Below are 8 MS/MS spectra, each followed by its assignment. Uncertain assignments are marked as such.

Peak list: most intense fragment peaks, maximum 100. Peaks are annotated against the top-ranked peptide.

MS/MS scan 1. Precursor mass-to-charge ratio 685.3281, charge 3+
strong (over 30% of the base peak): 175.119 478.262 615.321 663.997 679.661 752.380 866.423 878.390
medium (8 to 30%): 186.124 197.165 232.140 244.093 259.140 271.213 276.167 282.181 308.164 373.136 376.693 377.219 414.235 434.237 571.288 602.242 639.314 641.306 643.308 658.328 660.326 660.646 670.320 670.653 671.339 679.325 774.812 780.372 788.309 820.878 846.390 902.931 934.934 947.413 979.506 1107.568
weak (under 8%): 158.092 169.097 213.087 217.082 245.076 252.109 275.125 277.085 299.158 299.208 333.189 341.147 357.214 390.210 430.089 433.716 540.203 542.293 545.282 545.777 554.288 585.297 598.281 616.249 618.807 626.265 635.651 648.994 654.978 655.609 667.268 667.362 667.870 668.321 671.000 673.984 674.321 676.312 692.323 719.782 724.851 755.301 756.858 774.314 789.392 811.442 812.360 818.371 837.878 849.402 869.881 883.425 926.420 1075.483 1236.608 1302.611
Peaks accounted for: 175.12 = y1 +R, 276.17 = y2 +T, 377.22 = y3 +T, 478.26 = y4 +T, 615.32 = y5 +H, 308.16 = y5(2+), 752.38 = y6 +H, 376.69 = y6(2+), 866.42 = y7 +N, 433.72 = y7(2+), 979.51 = y8 +L, 1107.57 = y9 +Q, 554.29 = y9(2+), 1236.61 = y10 +E, 618.81 = y10(2+), 692.32 = y11(2+) +M[Oxidation], 820.88 = y13(2+) +QE, 878.39 = y14(2+) +D, 934.93 = y15(2+) +L, 186.12 = b1 +[Carbamidomethyl]-K, 299.21 = b2 +L, 414.24 = b3 +D, 542.29 = b4 +Q, 671.34 = b5 +E, 818.37 = b6 +M[Oxidation], 947.41 = b7 +E, 1302.61 = b10 +QLN, 158.09 = y1-NH3, 259.14 = y2-NH3, 299.16 = y5-H2O(2+), 849.40 = y7-NH3, 545.28 = y9-H2O(2+), 545.78 = y9-NH3(2+), 660.33 = y11-CH4SO(2+), 812.36 = y13-NH3(2+), 846.39 = y14-CH4SO(2+), 869.88 = y14-NH3(2+), 902.93 = y15-CH4SO(2+), 926.42 = y15-NH3(2+), 282.18 = b2-NH3, 271.21 = a2, 664.00 = prec-CH4SO(3+), 679.33 = prec-H2O(3+), 244.09 = DQ internal, 252.11 = NH internal, 275.13 = HH internal, 277.09 = EM[Oxidation] internal, 373.14 = DQE internal
Shortlist:
1) [Carbamidomethyl]-KLDQEM[Oxidation]EQLNHHTTTR - 0.50
2) K[Carbamidomethyl]LDQEM[Oxidation]EQLNHHTTTR - 0.40
The site of the modification is ambiguous.
From protein: DNA repair protein RAD50 (RAD50, Q92878)
Protein positions: 520-535

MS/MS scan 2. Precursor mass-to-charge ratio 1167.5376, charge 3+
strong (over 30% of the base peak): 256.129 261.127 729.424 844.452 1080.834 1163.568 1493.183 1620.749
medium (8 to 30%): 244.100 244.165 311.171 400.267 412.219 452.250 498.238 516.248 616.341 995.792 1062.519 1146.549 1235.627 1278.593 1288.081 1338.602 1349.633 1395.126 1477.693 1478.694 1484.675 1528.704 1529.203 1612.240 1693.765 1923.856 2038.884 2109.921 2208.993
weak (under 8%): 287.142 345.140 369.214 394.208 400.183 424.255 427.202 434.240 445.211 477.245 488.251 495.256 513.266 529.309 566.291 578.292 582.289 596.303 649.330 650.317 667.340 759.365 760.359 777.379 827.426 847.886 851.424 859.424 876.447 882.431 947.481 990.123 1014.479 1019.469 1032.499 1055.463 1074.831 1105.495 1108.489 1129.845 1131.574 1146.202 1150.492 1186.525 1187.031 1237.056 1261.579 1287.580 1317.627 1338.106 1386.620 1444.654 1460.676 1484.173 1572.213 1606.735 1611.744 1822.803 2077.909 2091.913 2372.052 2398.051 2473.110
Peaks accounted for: 244.17 = y2 +PK, 400.27 = y3 +R, 529.31 = y4 +E, 616.34 = y5 +S, 729.42 = y6 +L, 844.45 = y7 +D, 1062.52 = y8 +W[Dioxidation], 1163.57 = y9 +T, 582.29 = y9(2+), 1278.59 = y10 +D, 1349.63 = y11 +A, 1477.69 = y12 +Q, 1606.74 = y13 +E, 1693.77 = y14 +S, 1822.80 = y15 +E, 1923.86 = y16 +T, 2038.88 = y17 +D, 2109.92 = y18 +A, 1055.46 = y18(2+), 2208.99 = y19 +V, 2372.05 = y20 +Y, 1186.53 = y20(2+), 2473.11 = y21 +T, 1237.06 = y21(2+), 1287.58 = y22(2+) +T, 1338.11 = y23(2+) +T, 1395.13 = y24(2+) +N, 1444.65 = y25(2+) +V, 1493.18 = y26(2+) +P, 1528.70 = y27(2+) +A, 1572.21 = y28(2+) +S, 1620.75 = y29(2+) +P, 1080.83 = y29(3+), 1129.85 = y30(3+) +M[Oxidation], 261.13 = b2 +LM[Oxidation], 445.21 = b4 +PS, 516.25 = b5 +A, 827.43 = y7-NH3, 1146.55 = y9-NH3, 1261.58 = y10-NH3, 1460.68 = y12-NH3, 2091.91 = y18-H2O, 1386.62 = y24-NH3(2+), 1484.17 = y26-H2O(2+), 1484.68 = y26-NH3(2+), 1611.74 = y29-H2O(2+), 1612.24 = y29-NH3(2+), 427.20 = b4-H2O, 452.25 = b5-CH4SO, 498.24 = b5-H2O, 488.25 = a5, 1146.20 = prec-CH4SO(3+), 256.13 = PSA internal, 311.17 = PVN internal, 345.14 = SEQ internal, 412.22 = PVNT internal, 513.27 = PVNTT internal, 566.29 = PSAPVN internal, 1187.03 = y20(2+) M+1, 1288.08 = y22(2+) M+1, 1338.60 = y23(2+) M+1, 1478.69 = y12 M+1, 1529.20 = y27(2+) M+1
Shortlist:
1) LM[Oxidation]PSAPVNTTTYVADTESEQADTW[Dioxidation]DLSERPK - 0.90
Modified residues: oxidation on M2 and dioxidation on W24
Monoisotopic mass: 3499.5937 Da
Share of listed intensity explained: 83%
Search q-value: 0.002
From protein: Nibrin (NBN, O60934)
Protein positions: 352-382

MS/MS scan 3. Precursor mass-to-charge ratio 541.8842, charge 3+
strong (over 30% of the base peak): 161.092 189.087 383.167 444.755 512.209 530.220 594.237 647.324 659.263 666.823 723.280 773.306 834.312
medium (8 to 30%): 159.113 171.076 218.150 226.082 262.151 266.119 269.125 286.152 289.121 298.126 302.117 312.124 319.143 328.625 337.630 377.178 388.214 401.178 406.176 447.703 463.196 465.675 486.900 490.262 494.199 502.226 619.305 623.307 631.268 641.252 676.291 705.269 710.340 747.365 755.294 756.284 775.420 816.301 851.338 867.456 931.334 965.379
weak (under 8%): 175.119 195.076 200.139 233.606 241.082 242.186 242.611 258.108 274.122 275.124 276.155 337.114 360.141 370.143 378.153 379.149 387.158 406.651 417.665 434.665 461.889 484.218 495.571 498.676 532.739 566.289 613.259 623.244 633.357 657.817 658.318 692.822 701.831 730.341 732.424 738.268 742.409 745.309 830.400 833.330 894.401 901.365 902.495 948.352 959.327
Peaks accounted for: 463.20 = y4, 594.24 = y5 +M, 723.28 = y6 +E, 851.34 = y7 +Q, 965.38 = y8 +N, 286.15 = b2 +ER, 401.18 = b3 +D, 530.22 = b4 +E, 659.26 = b5 +E, 773.31 = b6 +N, 387.16 = b6(2+), 901.37 = b7 +Q, 705.27 = y6-H2O, 833.33 = y7-H2O, 834.31 = y7-NH3, 948.35 = y8-NH3, 269.13 = b2-NH3, 383.17 = b3-H2O, 512.21 = b4-H2O, 641.25 = b5-H2O, 755.29 = b6-H2O, 756.28 = b6-NH3, 378.15 = b6-H2O(2+), 502.23 = a4, 631.27 = a5, 745.31 = a6
Shortlist:
1) ERDEENQEMS[Dehydrated]SC[Carbamidomethyl]K - 0.45
2) ERDEENQEMSS[Dehydrated]C[Carbamidomethyl]K - 0.45
The site of the modification is ambiguous.
From protein: Nibrin (NBN, O60934)
Protein positions: 467-479

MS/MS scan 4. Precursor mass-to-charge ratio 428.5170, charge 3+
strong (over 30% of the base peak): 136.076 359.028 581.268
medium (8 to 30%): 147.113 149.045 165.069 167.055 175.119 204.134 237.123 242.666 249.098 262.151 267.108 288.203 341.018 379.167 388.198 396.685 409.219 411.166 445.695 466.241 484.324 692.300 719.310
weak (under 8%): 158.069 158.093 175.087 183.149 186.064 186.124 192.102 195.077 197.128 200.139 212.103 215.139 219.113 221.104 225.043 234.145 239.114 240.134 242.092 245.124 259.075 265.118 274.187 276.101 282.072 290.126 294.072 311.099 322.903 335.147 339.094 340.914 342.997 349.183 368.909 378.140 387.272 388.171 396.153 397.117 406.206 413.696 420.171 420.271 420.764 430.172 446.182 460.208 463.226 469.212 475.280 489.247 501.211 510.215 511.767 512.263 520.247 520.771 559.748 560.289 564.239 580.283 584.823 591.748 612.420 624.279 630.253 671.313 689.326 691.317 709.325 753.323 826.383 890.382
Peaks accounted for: 147.11 = y1 +K, 204.13 = y2 +G, 406.21 = y3 +W[Oxidation], 624.28 = y5 +AM[Oxidation], 753.32 = y6 +E, 890.38 = y7 +H, 445.70 = y7(2+), 510.22 = y8(2+) +E, 591.75 = y9(2+) +Y, 265.12 = b2 +TY, 186.12 = y2-H2O, 388.20 = y3-H2O, 489.25 = y4-CH4SO, 689.33 = y6-CH4SO, 826.38 = y7-CH4SO, 413.70 = y7-CH4SO(2+), 501.21 = y8-H2O(2+), 559.75 = y9-CH4SO(2+), 237.12 = a2, 136.08 = imm. Y
Shortlist:
1) TYEHEAM[Oxidation]W[Oxidation]GK - 0.75
2) other - 0.25

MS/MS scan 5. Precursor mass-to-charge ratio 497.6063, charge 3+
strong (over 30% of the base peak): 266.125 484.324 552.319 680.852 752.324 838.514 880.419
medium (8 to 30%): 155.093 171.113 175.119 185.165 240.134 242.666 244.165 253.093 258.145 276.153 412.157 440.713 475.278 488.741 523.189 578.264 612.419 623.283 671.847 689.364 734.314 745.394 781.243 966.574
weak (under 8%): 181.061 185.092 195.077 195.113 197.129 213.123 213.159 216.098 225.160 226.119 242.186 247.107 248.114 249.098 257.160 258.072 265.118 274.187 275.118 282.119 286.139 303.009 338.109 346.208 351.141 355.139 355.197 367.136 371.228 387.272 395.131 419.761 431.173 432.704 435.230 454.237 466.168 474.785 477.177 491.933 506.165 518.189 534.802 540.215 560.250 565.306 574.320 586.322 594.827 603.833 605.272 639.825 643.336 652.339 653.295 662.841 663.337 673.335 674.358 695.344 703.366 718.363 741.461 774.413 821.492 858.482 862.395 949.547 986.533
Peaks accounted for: -
Shortlist: none found

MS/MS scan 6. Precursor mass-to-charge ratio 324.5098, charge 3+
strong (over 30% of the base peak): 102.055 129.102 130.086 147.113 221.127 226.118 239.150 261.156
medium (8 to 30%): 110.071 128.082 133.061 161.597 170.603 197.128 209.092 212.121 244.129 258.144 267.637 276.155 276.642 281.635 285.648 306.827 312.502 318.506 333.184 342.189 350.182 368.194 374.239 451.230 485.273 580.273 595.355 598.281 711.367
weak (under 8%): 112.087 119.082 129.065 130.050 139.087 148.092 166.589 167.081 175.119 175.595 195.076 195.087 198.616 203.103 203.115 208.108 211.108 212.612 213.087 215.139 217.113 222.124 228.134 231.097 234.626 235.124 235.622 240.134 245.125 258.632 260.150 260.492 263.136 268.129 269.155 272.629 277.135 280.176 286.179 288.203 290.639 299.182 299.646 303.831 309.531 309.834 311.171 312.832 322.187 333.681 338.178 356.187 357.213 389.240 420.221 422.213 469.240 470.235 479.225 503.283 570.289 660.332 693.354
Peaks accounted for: 147.11 = y1 +K, 261.16 = y2 +N, 374.24 = y3 +L, 503.28 = y4 +E, 368.19 = b3 +QKE[Dehydrated], 469.24 = b4 +T, 235.12 = b4(2+), 598.28 = b5 +E, 299.65 = b5(2+), 711.37 = b6 +L, 356.19 = b6(2+), 129.10 = y1-H2O, 130.09 = y1-NH3, 244.13 = y2-NH3, 357.21 = y3-NH3, 485.27 = y4-H2O, 239.15 = b2-H2O, 240.13 = b2-NH3, 350.18 = b3-H2O, 175.60 = b3-H2O(2+), 451.23 = b4-H2O, 226.12 = b4-H2O(2+), 580.27 = b5-H2O, 290.64 = b5-H2O(2+), 693.35 = b6-H2O, 570.29 = a5, 318.51 = prec-H2O(3+), 195.08 = E[Dehydrated]T-H2O internal, 203.10 = TE-CO internal, 213.09 = E[Dehydrated]T internal, 228.13 = LN internal, 231.10 = TE internal, 102.06 = imm. E
Shortlist:
1) QKE[Dehydrated]TELNK - 0.80
2) QKET[Dehydrated]ELNK - 0.05
The site of the modification is ambiguous.
From protein: DNA repair protein RAD50 (RAD50, Q92878)
Protein positions: 975-982

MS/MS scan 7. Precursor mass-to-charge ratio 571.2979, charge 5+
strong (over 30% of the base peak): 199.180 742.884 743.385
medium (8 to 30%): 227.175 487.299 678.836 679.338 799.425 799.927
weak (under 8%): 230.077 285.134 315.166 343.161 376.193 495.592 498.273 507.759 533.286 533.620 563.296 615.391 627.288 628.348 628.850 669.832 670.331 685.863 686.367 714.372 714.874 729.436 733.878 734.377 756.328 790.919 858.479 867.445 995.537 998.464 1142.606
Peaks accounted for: 487.30 = y4, 615.39 = y5 +K, 729.44 = y6 +N, 858.48 = y7 +E, 995.54 = y8 +H, 498.27 = y8(2+), 1142.61 = y9 +F, 628.35 = y10(2+) +L, 685.86 = y11(2+) +D, 714.37 = y12(2+) +G, 742.88 = y13(2+) +G, 495.59 = y13(3+), 799.43 = y14(2+) +L, 533.29 = y14(3+), 563.30 = y9-NH3(2+), 733.88 = y13-H2O(2+), 734.38 = y13-NH3(2+), 790.92 = y14-NH3(2+), 230.08 = GGD internal, 343.16 = LGGD internal, 533.62 = y14(3+) M+1, 628.85 = y10(2+) M+1, 686.37 = y11(2+) M+1, 714.87 = y12(2+) M+1, 743.39 = y13(2+) M+1, 799.93 = y14(2+) M+1
Shortlist:
1) LAQEN[Ammonia-loss]EVDFILLGGDLFHENKPSRK - 0.20
2) LAQ[Ammonia-loss]ENEVDFILLGGDLFHENKPSRK - 0.10
3) other - 0.70
The site of the modification is ambiguous.

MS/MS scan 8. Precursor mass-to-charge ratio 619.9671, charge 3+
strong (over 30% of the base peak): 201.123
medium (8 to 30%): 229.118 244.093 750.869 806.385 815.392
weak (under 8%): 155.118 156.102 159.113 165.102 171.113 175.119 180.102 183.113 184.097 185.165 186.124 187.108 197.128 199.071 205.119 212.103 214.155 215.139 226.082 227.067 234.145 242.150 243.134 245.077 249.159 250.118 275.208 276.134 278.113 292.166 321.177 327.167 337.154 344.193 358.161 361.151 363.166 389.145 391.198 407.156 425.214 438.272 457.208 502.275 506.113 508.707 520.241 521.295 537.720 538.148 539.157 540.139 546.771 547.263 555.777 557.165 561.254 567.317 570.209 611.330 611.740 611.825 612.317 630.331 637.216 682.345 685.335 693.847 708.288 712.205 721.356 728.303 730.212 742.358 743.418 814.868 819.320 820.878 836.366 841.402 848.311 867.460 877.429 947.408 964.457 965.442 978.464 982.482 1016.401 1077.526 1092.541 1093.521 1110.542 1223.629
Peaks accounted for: -
Shortlist: not identified

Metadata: Source organism: Homo sapiens. Crosslinking mass spectrometry of purified recombinant human MRE11-RAD50-NBS1 (MRN) complex bound to DNA in the presence of ATM, to support cryo-EM structural models of DNA end sensing. One crosslinked gel sample was injected twice with two stepped collision energy settings. MRN (Expi293F) with 80 bp dsDNA, ATP and ATM crosslinked with BS3, SDS-PAGE, in-gel trypsin digestion, C18 StageTips; EASY-nLC 1200 55 cm C18 column, Orbitrap Exploris 480 DDA top10, stepped HCD; xiSEARCH crosslink search. Proteins were subjected to digestion with trypsin. Spectrometer: Orbitrap Exploris 480. The software merged each recognised isotope cluster into one peak at charge 1.